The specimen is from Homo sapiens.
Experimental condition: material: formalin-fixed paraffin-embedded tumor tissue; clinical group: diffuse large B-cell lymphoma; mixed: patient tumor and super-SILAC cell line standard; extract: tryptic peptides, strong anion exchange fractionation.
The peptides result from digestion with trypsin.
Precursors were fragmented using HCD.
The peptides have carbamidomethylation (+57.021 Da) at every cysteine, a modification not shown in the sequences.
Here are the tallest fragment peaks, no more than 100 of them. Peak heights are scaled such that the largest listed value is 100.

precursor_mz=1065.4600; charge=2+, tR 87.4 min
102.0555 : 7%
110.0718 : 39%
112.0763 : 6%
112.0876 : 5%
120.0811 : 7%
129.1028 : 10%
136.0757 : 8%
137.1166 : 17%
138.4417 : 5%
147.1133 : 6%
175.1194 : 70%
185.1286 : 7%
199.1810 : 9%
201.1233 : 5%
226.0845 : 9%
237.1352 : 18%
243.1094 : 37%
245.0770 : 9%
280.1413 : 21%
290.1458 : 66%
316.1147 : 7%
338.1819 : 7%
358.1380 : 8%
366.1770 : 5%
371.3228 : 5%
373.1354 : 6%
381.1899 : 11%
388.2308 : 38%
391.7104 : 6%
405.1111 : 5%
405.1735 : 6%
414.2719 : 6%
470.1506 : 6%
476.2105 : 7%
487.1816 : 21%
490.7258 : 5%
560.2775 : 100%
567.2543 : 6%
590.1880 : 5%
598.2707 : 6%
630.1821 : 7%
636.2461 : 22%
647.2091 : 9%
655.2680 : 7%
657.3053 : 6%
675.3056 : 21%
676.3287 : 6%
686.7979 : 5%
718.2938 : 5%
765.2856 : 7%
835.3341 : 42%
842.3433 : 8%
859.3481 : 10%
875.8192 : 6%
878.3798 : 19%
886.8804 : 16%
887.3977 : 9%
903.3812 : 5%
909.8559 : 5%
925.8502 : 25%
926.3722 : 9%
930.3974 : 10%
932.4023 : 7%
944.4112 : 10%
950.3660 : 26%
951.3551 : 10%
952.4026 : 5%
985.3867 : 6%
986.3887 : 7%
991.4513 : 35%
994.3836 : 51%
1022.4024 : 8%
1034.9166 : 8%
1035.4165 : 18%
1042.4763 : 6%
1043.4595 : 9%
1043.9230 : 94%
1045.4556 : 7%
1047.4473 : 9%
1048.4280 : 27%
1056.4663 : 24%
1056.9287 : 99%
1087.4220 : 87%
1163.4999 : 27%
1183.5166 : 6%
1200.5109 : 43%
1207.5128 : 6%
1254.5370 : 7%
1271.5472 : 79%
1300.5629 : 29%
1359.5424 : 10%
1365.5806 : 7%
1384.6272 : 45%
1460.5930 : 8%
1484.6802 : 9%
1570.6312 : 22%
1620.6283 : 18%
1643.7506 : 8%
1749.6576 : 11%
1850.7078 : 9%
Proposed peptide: NQDECVIALHDCN(+0.98)GDVNR
Match probability: 0.99
Modifications: deamidation on N13 | Calculated mass: 2128.8902 Da | Explained intensity: 52% | Protein match: Ubiquitin-associated protein 2-like (UBAP2L, Q14157) | Residues: 64-81 | Organism: Homo sapiens | Residues the ladder does not order: N1-Q2, G14-D15, V16-N17
Marked peaks:
ion	m/z
immonium E	102.0555
immonium H	110.0718
immonium R-NH3	112.0876
y1	175.1194
internal-IA	185.1286
b2-NH3	226.0845
b2	243.1094
internal-DE	245.0770
b3	358.1380
internal-LHD	366.1770
internal-QDE	373.1354
y3	388.2308
internal-DEC	405.1111
b4-NH3	470.1506
b4	487.1816
y5	560.2775
b5-NH3	630.1821
b5	647.2091
y6-H2O	657.3053
y6	675.3056
y7	835.3341
b7-NH3	842.3433
y15-NH3 2+	878.3798
y15 2+	886.8804
b8	930.3974
y16 2+	944.4112
y8	950.3660
precursor-NH3 2+	1056.9287
y9	1087.4220
y10	1200.5109
y11	1271.5472
y12	1384.6272
b13	1570.6312
y14	1643.7506